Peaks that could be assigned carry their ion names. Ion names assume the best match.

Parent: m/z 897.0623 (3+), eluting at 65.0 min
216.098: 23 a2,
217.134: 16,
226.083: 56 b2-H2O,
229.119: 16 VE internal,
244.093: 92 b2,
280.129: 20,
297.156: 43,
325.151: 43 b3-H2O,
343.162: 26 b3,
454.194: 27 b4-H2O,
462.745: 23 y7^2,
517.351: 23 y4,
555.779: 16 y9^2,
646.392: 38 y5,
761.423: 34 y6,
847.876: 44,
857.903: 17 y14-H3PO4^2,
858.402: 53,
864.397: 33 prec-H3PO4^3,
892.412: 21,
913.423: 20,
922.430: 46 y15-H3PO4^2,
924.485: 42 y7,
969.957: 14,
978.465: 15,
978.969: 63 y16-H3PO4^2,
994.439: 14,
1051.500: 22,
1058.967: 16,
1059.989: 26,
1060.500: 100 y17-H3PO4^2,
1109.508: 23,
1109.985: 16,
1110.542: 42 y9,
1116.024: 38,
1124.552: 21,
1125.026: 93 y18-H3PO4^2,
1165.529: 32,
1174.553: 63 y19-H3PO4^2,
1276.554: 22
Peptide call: ENVEYIER[Label:13C(6)]EES[Phospho]DGEYDEFGR[Label:13C(6)]K[Label:2H(4)]
ID confidence: 99%
Modified residues: a heavy SILAC label on R8, phosphorylation on S11, a heavy SILAC label on R20 and a SILAC label on K21
Calculated mass: 2688.1569 Da
Error: +3.0 ppm
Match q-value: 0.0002
Protein: Zinc finger Ran-binding domain-containing protein 2 (ZRANB2, O95218)
Protein positions: 110-130
Protein's organism: Homo sapiens
Residues whose order the peaks leave open: E1-N2, E4-D12, G13-E14, F18-K21

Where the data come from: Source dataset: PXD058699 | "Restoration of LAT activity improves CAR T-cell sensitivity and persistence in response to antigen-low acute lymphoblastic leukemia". Species of origin: Homo sapiens. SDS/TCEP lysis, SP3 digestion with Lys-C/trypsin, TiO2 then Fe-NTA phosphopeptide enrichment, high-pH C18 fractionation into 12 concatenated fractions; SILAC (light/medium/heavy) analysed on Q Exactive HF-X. Recorded for this sample: strain: Jurkat (CD22BBz CAR clone) co-incubated with NALM6; material: cells; time: 15 min co-incubation; extract: phosphopeptides (TiO2 and Fe-NTA enrichment); fraction: high pH fraction 11. Protease: trypsin. The instrument in this experiment was Q Exactive HF-X; ions were fragmented by HCD.